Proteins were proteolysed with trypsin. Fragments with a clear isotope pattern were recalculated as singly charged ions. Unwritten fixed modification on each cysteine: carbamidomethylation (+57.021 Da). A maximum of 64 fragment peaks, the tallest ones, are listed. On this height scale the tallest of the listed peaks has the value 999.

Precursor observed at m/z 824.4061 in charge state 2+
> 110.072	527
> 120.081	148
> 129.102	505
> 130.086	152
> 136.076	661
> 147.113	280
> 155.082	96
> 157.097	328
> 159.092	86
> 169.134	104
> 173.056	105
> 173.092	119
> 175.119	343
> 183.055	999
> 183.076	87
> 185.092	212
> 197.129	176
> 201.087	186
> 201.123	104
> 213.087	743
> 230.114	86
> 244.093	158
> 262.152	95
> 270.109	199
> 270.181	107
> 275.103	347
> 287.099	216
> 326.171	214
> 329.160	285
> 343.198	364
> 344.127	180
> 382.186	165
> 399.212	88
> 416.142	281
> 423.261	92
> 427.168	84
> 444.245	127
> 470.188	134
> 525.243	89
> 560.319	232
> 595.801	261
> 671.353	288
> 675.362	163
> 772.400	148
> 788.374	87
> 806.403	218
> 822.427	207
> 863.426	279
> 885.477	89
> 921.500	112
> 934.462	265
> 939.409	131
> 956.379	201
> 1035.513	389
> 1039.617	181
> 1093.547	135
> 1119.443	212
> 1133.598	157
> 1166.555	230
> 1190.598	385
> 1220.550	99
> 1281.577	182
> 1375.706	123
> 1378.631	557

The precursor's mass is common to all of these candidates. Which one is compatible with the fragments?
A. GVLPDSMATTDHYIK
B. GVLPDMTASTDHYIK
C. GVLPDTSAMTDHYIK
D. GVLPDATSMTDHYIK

B fits best. Number of matched b and y ions: 8 for A, 11 for B, 8 for C and 8 for D.

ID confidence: 0.99
Peak annotations: 110.072 is imm H, 129.102 is a2, 130.086 is y1-NH3, 136.076 is imm Y, 147.113 is y1, 157.097 is b2, 270.181 is b3, 326.171 is internal-LPD, 344.127 is internal-PDM, 423.261 is y3, 560.319 is y4, 863.426 is y7, 934.462 is y8, 1035.513 is y9, 1166.555 is y10, 1281.577 is y11, 1378.631 is y12